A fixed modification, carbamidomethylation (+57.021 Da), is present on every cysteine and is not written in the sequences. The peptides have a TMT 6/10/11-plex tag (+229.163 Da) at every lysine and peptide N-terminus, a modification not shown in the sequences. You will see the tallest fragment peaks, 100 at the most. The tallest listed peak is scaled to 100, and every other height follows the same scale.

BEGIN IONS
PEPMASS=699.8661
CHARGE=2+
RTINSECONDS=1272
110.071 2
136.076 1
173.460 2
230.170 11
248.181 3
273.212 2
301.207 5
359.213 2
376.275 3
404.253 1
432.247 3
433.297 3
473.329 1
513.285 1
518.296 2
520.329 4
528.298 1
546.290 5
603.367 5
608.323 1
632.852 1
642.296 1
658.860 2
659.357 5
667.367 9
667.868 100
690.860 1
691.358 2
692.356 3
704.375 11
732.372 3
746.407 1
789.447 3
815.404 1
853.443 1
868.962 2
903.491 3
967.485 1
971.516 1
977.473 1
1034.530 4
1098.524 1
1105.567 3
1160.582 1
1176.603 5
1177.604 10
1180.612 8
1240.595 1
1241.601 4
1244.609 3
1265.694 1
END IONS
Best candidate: AMNWM(ox)SGK - very strong, 99%
Modifications: oxidation on M5; Chemical formula: C55[13C]8H101N13[15N]2O16S2; Precursor mass error: -1.8 ppm; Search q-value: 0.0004; Protein's organism: Homo sapiens; Measured neutral mass: 1397.718 Da
Peak assignments: 376.275 [y1]; 433.297 [y2]; 520.329 [y3]; 667.367 [y4]; 853.443 [y5]; 967.485 [y6]; 1098.524 [y7]; 301.207 [b1]; 432.247 [b2]; 546.290 [b3]; 732.372 [b4]; 603.367 [y4-CH4SO]; 789.447 [y5-CH4SO]; 903.491 [y6-CH4SO]; 1034.530 [y7-CH4SO]; 815.404 [b5-CH4SO]; 273.212 [a1]; 404.253 [a2]; 518.296 [a3]; 704.375 [a4]; 667.868 [parent-CH4SO^2]; 690.860 [parent-H2O^2]; 691.358 [parent-NH3^2]; 230.170 [whole tag]

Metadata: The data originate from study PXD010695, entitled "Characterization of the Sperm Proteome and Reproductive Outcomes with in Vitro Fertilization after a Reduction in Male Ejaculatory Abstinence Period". Sample organism: Homo sapiens. The study asks why semen from a short ejaculatory abstinence gives better sperm quality and IVF outcomes. Normal men gave a semen sample after 3–7 days of abstinence and a second one after 1–3 hours, and sperm proteomes and protein lysine modifications were compared between the two abstinence periods. The sample: material: sperm from semen; clinical group: normal. Proteins were proteolysed with trypsin. Tandem mass spectra were obtained on Orbitrap Fusion by means of HCD fragmentation.